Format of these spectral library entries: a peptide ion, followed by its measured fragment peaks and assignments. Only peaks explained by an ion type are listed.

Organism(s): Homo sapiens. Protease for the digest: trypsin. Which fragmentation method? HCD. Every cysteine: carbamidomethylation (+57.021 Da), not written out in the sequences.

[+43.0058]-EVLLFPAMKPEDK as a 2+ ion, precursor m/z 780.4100
120.080,334 "Imm-F"
129.102,172 "y1-18"
130.086,118 "y1-17"
147.112,171 "y1"
169.097,83 "int PA"
173.055,321 "b1"
227.101,68 "int PE"
244.128,93 "a2"
260.142,85 "int MK"
262.140,80 "y2"
272.122,890 "b2"
300.136,98 "int PAM"
357.212,65 "a3"
385.206,999 "b3"
428.232,184 "int PAMK"
458.231,90 "y8(2+)"
488.232,350 "y4"
498.290,304 "b4"
616.323,101 "y5"
747.368,77 "y6"
897.444,83 "y8-18"
915.455,814 "y8"
1062.520,410 "y9"
Assignment confidence: 99%

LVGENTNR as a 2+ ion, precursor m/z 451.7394
175.120,19 "y1"
185.166,595 "a2"
187.072,12 "int GE"
213.161,192 "b2"
270.183,17 "b3"
390.208,19 "y3"
487.228,12 "y4-17"
504.254,111 "y4"
633.297,32 "y5"
672.309,19 "y6-18"
673.295,33 "y6-17"
690.319,999 "y6"
789.387,71 "y7"
Assignment confidence: 99%

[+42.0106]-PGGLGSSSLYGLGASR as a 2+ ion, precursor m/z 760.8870
112.076,540 "a1"
136.076,155 "Imm-Y"
169.096,42 "a2"
175.119,117 "y1"
179.081,89 "b2-18"
197.092,135 "b2"
216.098,82 "int GAS"
236.102,105 "b3-18"
254.113,914 "b3"
262.153,43 "y2"
339.201,119 "a4"
367.197,149 "b4"
390.208,127 "y4"
406.210,49 "b5-18"
424.219,173 "b5"
493.240,85 "b6-18"
511.254,49 "b6"
560.314,253 "y6"
667.307,58 "b8-18"
723.376,333 "y7"
836.466,171 "y8"
923.495,274 "y9"
1010.529,316 "y10"
1097.558,284 "y11"
1154.580,999 "y12"
1324.689,236 "y14"
1381.704,499 "y15"
Assignment confidence: 99%